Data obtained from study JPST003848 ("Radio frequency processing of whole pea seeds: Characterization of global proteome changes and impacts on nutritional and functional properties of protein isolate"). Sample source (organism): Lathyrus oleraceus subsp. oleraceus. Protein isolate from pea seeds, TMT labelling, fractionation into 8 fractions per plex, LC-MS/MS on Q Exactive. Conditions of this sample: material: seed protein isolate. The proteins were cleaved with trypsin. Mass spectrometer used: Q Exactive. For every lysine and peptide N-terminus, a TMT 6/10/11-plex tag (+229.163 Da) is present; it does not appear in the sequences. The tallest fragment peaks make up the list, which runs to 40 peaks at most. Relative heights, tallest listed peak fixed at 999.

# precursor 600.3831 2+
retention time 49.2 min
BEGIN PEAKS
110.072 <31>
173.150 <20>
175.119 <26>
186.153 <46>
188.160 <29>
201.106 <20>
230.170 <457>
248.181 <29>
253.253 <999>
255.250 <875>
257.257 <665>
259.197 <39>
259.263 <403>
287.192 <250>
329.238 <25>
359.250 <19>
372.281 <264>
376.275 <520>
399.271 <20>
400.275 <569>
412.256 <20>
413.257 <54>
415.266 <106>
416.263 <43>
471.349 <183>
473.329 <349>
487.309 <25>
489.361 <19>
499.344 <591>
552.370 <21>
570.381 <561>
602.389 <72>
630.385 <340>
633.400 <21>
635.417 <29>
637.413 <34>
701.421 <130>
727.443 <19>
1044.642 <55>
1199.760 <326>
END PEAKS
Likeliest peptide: GLVMPPK [0.99]
Formula: C50[13C]8H100N10[15N]2O12S
Intensity explained: 57%
Backbone bonds with an ion: 6 of 6
Protein match: proline--tRNA ligase (KIW84_030807, A0A9D4XU55)
Protein positions: 326-332
Fragment annotation:
BEGIN PEAKS
110.072 <31> ?
173.150 <20> ?
175.119 <26> ?
186.153 <46> ?
188.160 <29> ?
201.106 <20> ?
230.170 <457> tag ion
248.181 <29> ?
253.253 <999> ?
255.250 <875> ?
257.257 <665> ?
259.197 <39> a(1)
259.263 <403> ?
287.192 <250> b(1)
329.238 <25> ?
359.250 <19> y(1)-NH3
372.281 <264> a(2)
376.275 <520> y(1)
399.271 <20> ?
400.275 <569> b(2)
412.256 <20> ?
413.257 <54> ?
415.266 <106> ?
416.263 <43> ?
471.349 <183> a(3)
473.329 <349> y(2)
487.309 <25> ?
489.361 <19> ?
499.344 <591> b(3)
552.370 <21> y(3)-H2O
570.381 <561> y(3)
602.389 <72> a(4)
630.385 <340> b(4)
633.400 <21> ?
635.417 <29> ?
637.413 <34> ?
701.421 <130> y(4)
727.443 <19> b(5)
1044.642 <55> ?
1199.760 <326> parent
END PEAKS